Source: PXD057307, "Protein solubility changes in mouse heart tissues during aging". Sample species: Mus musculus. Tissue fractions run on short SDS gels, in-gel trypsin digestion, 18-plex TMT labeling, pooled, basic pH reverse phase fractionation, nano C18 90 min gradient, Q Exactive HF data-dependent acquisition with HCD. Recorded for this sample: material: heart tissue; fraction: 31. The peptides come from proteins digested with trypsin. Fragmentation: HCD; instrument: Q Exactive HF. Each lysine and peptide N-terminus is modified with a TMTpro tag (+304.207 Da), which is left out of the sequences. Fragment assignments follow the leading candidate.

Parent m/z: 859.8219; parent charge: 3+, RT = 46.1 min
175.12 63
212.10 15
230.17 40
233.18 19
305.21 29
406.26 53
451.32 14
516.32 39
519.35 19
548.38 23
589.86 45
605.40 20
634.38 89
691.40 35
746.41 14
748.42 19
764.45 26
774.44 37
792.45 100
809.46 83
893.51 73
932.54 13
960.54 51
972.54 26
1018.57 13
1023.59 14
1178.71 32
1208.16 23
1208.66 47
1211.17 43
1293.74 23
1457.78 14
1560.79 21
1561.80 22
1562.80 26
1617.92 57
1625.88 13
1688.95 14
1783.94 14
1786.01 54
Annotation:
  792.45 b5
  634.38 b3
  809.46 y11^2+
  893.51 y13^2+
  175.12 y1
  1617.92 y11
  1786.01 y13
  406.26 b1
  960.54 b7
  589.86 y7^2+
  516.32 y4
  774.44 b5-H2O
  691.40 b4
  1178.71 y7
  305.21 tag ion
  764.45 a5
  972.54 y15^2+
  1293.74 y8
  519.35 b2
  212.10 internal PN
  1688.95 y12
  746.41 y6
  932.54 a7
Hits:
#1 TLDGTPAPNIDKTELVER - 0.99
Formula: C100[13C]14H191N25[15N]4O37 | Calculated monoisotopic mass: 2576.4307 Da | Precursor mass error: +5.1 ppm | Explained intensity: 72% | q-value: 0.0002 | Source protein: Aminopeptidase N (Anpep, P97449) | Position in protein: 141-158 | Taxon: Mus musculus | Measured neutral mass: 2576.444 Da | Order not fixed by the main ion series: P8-I10, T13-E14, L15-E17